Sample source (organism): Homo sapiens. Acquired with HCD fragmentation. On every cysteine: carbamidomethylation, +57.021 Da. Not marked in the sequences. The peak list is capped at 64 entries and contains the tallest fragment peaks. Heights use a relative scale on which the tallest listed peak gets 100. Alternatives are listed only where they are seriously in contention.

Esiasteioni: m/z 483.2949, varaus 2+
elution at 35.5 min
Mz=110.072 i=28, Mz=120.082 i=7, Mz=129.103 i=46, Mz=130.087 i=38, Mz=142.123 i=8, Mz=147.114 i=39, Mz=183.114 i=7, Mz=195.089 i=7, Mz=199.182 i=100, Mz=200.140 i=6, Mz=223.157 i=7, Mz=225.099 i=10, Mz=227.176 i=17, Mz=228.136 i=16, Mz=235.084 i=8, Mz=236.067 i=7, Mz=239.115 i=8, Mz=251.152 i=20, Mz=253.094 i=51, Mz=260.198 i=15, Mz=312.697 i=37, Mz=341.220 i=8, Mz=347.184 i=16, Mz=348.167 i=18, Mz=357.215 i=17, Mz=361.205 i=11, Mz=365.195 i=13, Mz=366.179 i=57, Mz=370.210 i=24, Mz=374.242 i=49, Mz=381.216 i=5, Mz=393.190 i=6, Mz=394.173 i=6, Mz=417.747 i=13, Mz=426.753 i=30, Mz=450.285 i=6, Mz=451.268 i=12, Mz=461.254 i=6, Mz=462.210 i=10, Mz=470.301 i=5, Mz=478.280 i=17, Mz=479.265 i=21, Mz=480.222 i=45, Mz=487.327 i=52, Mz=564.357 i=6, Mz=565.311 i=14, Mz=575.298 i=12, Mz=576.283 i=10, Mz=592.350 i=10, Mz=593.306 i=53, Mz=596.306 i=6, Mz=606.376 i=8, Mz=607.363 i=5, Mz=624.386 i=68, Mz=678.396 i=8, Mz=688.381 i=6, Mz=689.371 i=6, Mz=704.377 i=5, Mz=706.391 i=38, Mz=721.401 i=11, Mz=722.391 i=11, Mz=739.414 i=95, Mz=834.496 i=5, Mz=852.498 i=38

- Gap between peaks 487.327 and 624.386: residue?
  The separation is 137.059, consistent with histidine (H) at residue mass 137.059.

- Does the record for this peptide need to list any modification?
  No modifications to list.

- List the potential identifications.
  ILDHLNLK, probability 0.99

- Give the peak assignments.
  199.182 [a2], 739.414 [y6], 624.386 [y5], 366.179 [int LDH], 487.327 [y4], 253.094 [int DH], 374.242 [y3], 129.103 [y1-H2O], 480.222 [int DHLN], 147.114 [y1], 706.391 [b6], 130.087 [y1-NH3], 852.498 [y7], 312.697 [y5^2], 426.753 [y7^2], 110.072 [Imm-H], 370.210 [y6^2], 479.265 [b4], 251.152 [int HL], 227.176 [b2], 478.280 [int HLNL], 357.215 [y3-NH3], 228.136 [int LN], 260.198 [y2], 417.747 [y7-H2O^2], 365.195 [int HLN], 451.268 [a4], 722.391 [y6-NH3], 721.401 [y6-H2O], 361.205 [y6-H2O^2], 225.099 [int DH-CO], 592.350 [b5], 341.220 [int LNL], 678.396 [a6], 223.157 [int HL-CO], 689.371 [b6-NH3], 200.140 [int LN-CO], 461.254 [b4-H2O], 688.381 [b6-H2O], 564.357 [a5], 470.301 [y4-NH3], 607.363 [y5-NH3]

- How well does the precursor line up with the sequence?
  The calculated m/z comes out at 483.2926, for an error of +4.8 ppm.